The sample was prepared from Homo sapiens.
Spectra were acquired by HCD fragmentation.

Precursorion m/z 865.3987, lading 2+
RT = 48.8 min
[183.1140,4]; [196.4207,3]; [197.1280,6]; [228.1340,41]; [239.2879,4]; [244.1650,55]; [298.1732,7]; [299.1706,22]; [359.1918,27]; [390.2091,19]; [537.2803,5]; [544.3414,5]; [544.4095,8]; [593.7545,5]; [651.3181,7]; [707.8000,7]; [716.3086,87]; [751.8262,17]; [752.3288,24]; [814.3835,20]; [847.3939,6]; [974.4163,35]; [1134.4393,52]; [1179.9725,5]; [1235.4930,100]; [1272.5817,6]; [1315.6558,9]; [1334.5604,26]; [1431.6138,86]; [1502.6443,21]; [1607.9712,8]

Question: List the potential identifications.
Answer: INAPVTC[Carbamidomethyl]C[Carbamidomethyl]YNFTNR (confident)

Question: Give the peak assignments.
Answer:
390.2091 → y(3)
537.2803 → y(4)
651.3181 → y(5)
814.3835 → y(6)
974.4163 → y(7)
1134.4393 → y(8)
1235.4930 → y(9)
1334.5604 → y(10)
1431.6138 → y(11)
716.3086 → y(11)²⁺
1502.6443 → y(12)
751.8262 → y(12)²⁺
228.1340 → b(2)
299.1706 → b(3)
707.8000 → y(11)-NH3²⁺
197.1280 → PV internal
298.1732 → PVT internal
752.3288 → y(12)²⁺ iso1

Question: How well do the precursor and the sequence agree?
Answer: The mass error is +6.7 ppm, as the calculated m/z is 865.3929.

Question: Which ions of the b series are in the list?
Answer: b2 and b3.

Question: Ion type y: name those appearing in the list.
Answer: y3, y4, y5, y6, y7, y8, y9, y10, y11 and y12.

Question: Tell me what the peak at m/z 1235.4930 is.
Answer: At m/z 1235.4930 the ion is y(9), which denotes the last 9 residues (TCCYNFTNR), charge 1+.